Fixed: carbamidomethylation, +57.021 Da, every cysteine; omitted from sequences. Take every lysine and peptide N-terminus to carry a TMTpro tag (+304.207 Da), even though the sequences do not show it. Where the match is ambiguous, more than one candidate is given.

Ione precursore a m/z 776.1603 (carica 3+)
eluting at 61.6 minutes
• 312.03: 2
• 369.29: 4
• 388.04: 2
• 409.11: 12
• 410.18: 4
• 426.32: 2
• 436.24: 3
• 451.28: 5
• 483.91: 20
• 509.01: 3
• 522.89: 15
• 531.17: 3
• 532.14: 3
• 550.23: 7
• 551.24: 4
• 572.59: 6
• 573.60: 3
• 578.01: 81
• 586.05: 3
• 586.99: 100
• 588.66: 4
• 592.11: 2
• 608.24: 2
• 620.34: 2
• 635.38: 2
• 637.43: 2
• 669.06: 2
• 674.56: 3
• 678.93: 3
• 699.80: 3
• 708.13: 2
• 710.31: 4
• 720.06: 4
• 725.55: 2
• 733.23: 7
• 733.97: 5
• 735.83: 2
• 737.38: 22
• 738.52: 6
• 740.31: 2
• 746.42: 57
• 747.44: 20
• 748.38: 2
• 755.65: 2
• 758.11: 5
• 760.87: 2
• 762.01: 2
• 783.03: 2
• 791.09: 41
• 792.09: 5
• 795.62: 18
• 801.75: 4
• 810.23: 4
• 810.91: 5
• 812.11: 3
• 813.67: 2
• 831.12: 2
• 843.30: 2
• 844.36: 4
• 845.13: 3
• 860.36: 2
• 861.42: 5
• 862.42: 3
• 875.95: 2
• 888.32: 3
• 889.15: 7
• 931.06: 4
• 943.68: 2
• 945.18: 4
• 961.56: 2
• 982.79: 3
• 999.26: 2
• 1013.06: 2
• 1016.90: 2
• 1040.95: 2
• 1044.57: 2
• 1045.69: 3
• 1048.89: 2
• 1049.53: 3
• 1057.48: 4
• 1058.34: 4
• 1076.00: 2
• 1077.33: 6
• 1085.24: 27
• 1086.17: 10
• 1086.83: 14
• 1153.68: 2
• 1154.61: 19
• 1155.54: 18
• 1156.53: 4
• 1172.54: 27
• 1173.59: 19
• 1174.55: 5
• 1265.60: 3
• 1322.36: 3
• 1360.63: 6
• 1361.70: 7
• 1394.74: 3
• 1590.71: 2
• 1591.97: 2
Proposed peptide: KPPLQPPVDPVVK, 99%
PTMs: only the fixed ones | Error: -0.6 ppm | Matched intensity: 59% | Backbone bonds with an ion: 8 of 12 | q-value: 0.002 | Taxon: Homo sapiens | Observed mass: 2325.459 Da
Fragment assignments: 451.28 y1 +K; 550.23 y2 +V; 746.42 y4 +PV; 861.42 y5 +D; 1057.48 y7 +PV; 1154.61 y8 +P; 578.01 y8(2+); 795.62 y12(2+); 737.38 b1 +K; 1044.57 b4 +PPL; 522.89 b4(2+); 1172.54 b5 +Q; 586.99 b5(2+); 791.09 b9(2+); 844.36 y5-17; 1265.60 y9-17; 738.52 b1+i; 747.44 y4+i; 862.42 y5+i; 1173.59 b5+i

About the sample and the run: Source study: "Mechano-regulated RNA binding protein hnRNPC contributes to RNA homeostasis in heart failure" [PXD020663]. Taxon: Homo sapiens. Proteins were subjected to digestion with trypsin. Spectra were acquired by CID fragmentation; the instrument was Orbitrap Fusion Lumos. Fragments were measured at unit resolution, so match them within 0.5 m/z.